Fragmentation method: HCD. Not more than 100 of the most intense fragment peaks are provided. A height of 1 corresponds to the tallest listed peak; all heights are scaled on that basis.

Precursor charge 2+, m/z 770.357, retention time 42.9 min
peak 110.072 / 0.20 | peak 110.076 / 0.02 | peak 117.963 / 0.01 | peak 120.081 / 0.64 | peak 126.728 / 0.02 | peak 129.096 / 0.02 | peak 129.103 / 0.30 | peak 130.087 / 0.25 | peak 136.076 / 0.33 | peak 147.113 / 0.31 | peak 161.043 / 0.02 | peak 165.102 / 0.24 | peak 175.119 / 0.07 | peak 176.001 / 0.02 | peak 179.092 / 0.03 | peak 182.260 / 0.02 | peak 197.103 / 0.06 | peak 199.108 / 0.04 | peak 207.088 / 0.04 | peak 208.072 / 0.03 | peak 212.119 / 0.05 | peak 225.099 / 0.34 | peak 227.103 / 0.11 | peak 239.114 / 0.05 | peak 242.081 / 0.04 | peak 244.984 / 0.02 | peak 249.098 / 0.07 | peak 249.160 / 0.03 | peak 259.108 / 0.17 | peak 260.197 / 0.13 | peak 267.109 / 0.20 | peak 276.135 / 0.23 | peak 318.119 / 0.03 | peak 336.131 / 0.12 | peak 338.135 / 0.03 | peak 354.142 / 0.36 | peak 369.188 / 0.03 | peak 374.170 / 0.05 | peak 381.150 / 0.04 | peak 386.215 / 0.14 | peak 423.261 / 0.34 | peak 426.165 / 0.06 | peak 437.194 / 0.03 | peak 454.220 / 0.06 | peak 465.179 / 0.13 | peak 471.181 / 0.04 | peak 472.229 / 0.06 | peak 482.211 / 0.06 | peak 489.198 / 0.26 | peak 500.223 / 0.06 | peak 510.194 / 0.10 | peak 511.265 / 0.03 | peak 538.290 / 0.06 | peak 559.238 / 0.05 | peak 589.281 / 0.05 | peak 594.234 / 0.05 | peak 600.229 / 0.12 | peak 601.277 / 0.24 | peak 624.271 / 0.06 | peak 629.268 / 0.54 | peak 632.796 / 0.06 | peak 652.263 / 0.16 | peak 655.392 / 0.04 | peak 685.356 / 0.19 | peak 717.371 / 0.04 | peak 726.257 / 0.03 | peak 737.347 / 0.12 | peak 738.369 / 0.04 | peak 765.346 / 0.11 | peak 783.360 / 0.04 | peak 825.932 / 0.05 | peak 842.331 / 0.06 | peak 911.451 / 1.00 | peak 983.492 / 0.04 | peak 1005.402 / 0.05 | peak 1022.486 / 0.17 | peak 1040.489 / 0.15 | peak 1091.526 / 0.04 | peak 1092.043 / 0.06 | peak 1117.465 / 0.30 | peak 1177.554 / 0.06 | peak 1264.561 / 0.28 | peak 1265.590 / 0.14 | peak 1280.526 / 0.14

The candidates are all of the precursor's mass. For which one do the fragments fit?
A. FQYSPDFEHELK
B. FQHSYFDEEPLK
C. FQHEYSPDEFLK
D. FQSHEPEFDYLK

FQSHEPEFDYLK, option D. Counting the matched b and y ions gives 6 for A, 8 for B, 6 for C and 16 for D.

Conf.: 0.99
Fragment annotation: 110.072: H immonium, 120.081: F immonium, 129.103: y1-H2O+, 130.087: y1-NH3+, 136.076: Y immonium, 147.113: y1+, 197.103: int. SH-CO, 199.108: int. EP-CO, 207.088: int. SH-H2O, 225.099: int. SH, 227.103: int. EP, 239.114: int. HE-CO, 249.098: int. HE-H2O, 259.108: b2-NH3+, 260.197: y2+, 267.109: int. HE, 276.135: b2+, 336.131: int. SHE-H2O, 354.142: int. SHE, 374.170: int. PEF, 423.261: y3+, 426.165: int. FDY, 472.229: a4+, 482.211: b4-H2O+, 489.198: int. PEFD, 500.223: b4+, 538.290: y4+, 559.238: b9++, 589.281: y9++, 601.277: a5+, 629.268: b5+, 632.796: y10++, 652.263: int. PEFDY, 685.356: y5+, 765.346: int. PEFDYL, 911.451: y7+, 1022.486: y8-H2O+, 1040.489: y8+, 1117.465: b9+, 1177.554: y9+, 1280.526: b10+